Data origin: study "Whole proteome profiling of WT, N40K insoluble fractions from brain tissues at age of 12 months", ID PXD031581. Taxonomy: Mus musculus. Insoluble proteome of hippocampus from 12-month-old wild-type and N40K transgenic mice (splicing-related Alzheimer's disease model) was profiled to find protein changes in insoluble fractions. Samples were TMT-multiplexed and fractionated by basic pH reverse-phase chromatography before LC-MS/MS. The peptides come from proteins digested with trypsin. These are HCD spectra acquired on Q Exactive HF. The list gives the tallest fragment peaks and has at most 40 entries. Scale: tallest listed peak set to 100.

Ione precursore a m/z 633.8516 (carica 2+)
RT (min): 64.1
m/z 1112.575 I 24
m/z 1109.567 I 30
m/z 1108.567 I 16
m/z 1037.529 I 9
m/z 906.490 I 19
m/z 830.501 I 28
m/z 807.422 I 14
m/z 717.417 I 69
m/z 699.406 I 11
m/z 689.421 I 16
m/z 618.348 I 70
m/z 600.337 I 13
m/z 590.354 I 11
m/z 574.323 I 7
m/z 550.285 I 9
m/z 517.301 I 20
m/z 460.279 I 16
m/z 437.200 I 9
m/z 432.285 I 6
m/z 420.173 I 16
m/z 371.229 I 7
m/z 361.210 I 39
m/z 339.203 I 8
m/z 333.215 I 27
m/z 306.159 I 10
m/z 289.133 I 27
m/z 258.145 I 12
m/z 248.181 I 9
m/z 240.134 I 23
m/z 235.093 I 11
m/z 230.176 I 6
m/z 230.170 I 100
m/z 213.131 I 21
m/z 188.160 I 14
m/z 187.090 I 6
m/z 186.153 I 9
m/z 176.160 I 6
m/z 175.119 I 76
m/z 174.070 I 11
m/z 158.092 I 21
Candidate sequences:
* (tmt)-MVGTVIMMR (confidence 99%)
Precursor error: +2.0 ppm | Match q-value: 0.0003 | Protein's organism: Mus musculus | Residues whose order the peaks leave open: none
Fragment annotation: 230.170 intact tag, 175.119 y1, 618.348 b4, 717.417 b5, 361.210 b1, 830.501 b6, 289.133 y2-NH3, 333.215 a1, 240.134 int. VGT-H2O, 158.092 y1-NH3, 517.301 b3, 906.490 y8, 420.173 y3-NH3, 689.421 a5, 460.279 b2, 807.422 y7, 600.337 b4-H2O, 258.145 int. VGT, 590.354 a4, 699.406 b5-H2O, 306.159 y2, 550.285 y4, 437.200 y3, 371.229 int. GTVI, 432.285 a2